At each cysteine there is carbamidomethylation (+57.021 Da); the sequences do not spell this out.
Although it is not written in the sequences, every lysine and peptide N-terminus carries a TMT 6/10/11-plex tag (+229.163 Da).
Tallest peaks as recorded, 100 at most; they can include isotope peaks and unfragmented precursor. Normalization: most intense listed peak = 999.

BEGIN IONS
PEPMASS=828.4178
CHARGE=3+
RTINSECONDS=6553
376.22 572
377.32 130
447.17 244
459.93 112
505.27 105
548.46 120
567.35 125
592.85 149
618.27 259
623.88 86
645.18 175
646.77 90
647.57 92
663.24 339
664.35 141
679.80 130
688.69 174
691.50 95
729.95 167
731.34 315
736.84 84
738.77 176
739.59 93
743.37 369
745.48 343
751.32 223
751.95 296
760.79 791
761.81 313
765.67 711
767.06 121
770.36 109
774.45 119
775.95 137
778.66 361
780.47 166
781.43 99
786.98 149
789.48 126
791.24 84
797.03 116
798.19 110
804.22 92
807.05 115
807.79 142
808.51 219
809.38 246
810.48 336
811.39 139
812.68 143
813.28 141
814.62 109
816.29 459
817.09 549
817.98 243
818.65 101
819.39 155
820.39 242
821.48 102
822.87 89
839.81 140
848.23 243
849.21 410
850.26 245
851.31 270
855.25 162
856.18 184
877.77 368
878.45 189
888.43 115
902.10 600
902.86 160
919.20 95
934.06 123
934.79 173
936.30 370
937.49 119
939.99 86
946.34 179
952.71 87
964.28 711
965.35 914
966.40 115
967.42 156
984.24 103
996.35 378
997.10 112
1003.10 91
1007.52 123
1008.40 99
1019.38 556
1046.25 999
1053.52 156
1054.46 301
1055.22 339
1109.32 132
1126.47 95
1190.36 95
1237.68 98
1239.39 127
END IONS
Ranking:
1. EEYEALPEGQTASWDTAK [confident, 99%]
Mods: only the fixed ones | Chemical formula: C104[13C]8H169N23[15N]2O38 | Calculated mass: 2482.2269 Da | Explained intensity: 29% | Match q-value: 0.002
Assignments:
  376.22 y1
  377.32 y1 M+1
  447.17 y2
  663.24 y4
  664.35 y4 M+1
  738.77 b11 2+
  760.79 y12 2+
  774.45 b12 2+
  817.09 y13 2+
  849.21 y5
  850.26 y5 M+1
  851.31 b5
  936.30 y6
  937.49 y6 M+1
  946.34 b6-H2O
  964.28 b6
  1007.52 y7
  1008.40 y7 M+1
  1019.38 b16 2+
  1054.46 b17 2+
  1190.36 b8

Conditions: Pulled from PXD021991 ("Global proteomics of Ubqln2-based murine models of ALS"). Species in the dataset: Homo sapiens and Mus musculus. Experimental condition: material: hippocampus; tmt channels: Ubqln2 knockout and wild type littermates mixed; method: TMT10-plex SPS-MS3, Orbitrap Fusion; fraction: 6. Digest: trypsin. Peptides were fragmented with CID. Low-resolution MS/MS; allow 0.5 m/z on fragment masses.